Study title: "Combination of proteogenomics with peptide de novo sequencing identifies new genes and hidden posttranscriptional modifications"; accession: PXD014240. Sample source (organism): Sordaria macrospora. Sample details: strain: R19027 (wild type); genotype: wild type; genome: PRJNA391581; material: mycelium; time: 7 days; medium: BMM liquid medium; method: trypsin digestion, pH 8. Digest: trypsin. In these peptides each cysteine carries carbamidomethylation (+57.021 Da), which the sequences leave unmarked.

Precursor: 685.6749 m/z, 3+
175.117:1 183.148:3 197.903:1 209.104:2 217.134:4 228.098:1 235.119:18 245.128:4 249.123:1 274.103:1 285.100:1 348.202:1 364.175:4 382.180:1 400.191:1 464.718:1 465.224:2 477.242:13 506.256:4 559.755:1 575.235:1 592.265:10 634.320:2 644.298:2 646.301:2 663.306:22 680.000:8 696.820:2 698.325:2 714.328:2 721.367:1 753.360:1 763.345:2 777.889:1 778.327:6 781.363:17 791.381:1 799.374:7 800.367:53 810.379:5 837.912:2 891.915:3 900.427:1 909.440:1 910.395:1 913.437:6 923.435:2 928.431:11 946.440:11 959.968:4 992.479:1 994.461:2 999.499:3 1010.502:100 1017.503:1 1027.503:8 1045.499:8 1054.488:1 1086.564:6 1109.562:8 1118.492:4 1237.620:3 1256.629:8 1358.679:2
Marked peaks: y1 +R = 175.12 | y4 +SQS = 477.24 | y5 +D = 592.27 | y6 +A = 663.31 | y7 +H = 800.37 | y8 +L = 913.44 | y9 +P = 1010.50 | y10 +V = 1109.56 | y11 +F = 1256.63 | b2 +HP = 235.12 | b3 +F = 382.18 | b6 +TSQ = 698.33 | b7 +T = 799.37 | b7++ = 400.19 | b8 +F = 946.44 | b9 +V = 1045.50 | y2-NH3 = 245.13 | y5-NH3 = 575.24 | y9-H2O = 992.48 | y14-H2O++ = 777.89 | b3-H2O = 364.18 | b4-H2O = 465.22 | b7-H2O = 781.36 | b8-H2O = 928.43 | b8-H2O++ = 464.72 | b9-H2O = 1027.50 | b11-H2O = 1237.62 | precursor-NH3+++ = 680.00 | internal HA = 209.10 | internal FT = 249.12 | internal ADS = 274.10 | internal PLH = 348.20
Putative peptide: HPFTSQTFVPLHADSQSR (very high, 99%)
Chemical formula: C91H135N27O28 | Calculated monoisotopic mass: 2053.9970 Da | Precursor error: +2.9 ppm | Explained intensity: 82% | Protein match: Ureidoglycolate hydrolase (SMACR_06275, A0A8S8ZWN3) | Location: 123-140 | Observed mass: 2054.003 Da | Residues the ladder does not order: H1-P2, T4-Q6, S15-S17